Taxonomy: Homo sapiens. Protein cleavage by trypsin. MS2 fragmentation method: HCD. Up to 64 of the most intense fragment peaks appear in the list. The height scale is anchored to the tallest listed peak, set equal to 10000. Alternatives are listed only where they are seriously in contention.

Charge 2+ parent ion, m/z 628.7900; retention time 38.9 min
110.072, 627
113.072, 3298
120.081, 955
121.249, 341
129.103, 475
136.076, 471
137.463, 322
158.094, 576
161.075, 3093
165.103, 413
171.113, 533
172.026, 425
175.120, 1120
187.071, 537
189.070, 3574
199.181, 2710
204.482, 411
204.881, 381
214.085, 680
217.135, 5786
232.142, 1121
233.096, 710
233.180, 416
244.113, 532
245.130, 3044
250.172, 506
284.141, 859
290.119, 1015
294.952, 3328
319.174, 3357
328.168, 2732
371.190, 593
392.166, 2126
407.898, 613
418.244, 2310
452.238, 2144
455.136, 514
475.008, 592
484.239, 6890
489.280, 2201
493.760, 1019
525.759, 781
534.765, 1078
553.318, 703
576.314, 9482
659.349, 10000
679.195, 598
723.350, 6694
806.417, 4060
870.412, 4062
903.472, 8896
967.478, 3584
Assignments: immonium F at 120.081; y1-17 at 158.094; a2 at 161.075; int(AV) at 171.113; y1 at 175.120; b2 at 189.070; int(PF-28) at 217.135; y2 at 232.142; int(MT) at 233.096; int(PF) at 245.130; b3 at 290.119; y3 at 319.174; int(PFM(ox)) at 392.166; y4 at 418.244; y9-64^2+ at 452.238; y9^2+ at 484.239; y5 at 489.280; y10-18^2+ at 525.759; y10^2+ at 534.765; y6 at 576.314; y7-64 at 659.349; y7 at 723.350; y8-64 at 806.417; y8 at 870.412; y9-64 at 903.472; y9 at 967.478
Candidate: GMTPFM(ox)SAVSGR
Confidence in the match: fairly confident, 90%
Competing matches: none found
Mods: oxidation on M6
Formula: C52H85N15O17S2
Calculated mass: 1255.5689 Da
Share of listed intensity explained: 79%
Bonds covered: 10 of 11
Organism: Homo sapiens